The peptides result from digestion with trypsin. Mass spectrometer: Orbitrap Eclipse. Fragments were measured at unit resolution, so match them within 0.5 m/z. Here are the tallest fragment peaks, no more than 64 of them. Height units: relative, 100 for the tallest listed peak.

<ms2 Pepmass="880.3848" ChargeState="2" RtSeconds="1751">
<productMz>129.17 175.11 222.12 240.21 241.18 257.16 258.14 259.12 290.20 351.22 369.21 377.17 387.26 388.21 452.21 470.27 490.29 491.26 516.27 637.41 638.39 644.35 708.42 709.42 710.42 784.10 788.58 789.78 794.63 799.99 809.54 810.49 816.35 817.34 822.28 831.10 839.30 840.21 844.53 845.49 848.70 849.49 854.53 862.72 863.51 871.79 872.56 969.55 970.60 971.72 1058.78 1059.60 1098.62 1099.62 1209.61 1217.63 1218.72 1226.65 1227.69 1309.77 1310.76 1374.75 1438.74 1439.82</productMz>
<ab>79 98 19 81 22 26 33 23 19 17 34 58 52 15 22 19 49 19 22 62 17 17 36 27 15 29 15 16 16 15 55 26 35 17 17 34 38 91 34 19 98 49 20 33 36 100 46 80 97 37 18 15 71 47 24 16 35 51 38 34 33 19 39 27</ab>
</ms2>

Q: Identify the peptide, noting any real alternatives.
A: EKEM[Oxidation]QEC[Carbamidomethyl]TAFLSDR (very strong)

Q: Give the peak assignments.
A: 175.11: y1, 290.20: y2, 377.17: y3, 490.29: y4, 637.41: y5, 708.42: y6, 809.54: y7, 969.55: y8, 1098.62: y9, 1226.65: y10, 258.14: b2, 387.26: b3, 1209.61: y10-NH3, 240.21: b2-H2O, 369.21: b3-H2O, 516.27: b4-H2O, 644.35: b5-H2O, 871.79: parent-H2O++, 388.21: b3 13C, 491.26: y4 13C, 638.39: y5 13C, 810.49: y7 13C, 1099.62: y9 13C, 1227.69: y10 13C

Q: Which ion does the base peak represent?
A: m/z 871.79 represents parent-H2O++, namely the whole peptide after loss of water.

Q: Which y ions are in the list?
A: y1, y2, y3, y4, y5, y6, y7, y8, y9 and y10.

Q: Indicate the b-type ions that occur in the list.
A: b2 and b3.

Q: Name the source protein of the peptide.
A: ABC transporter transmembrane region domain-containing protein (TGME49_209190, A0A125YYJ9), residues 262 to 275.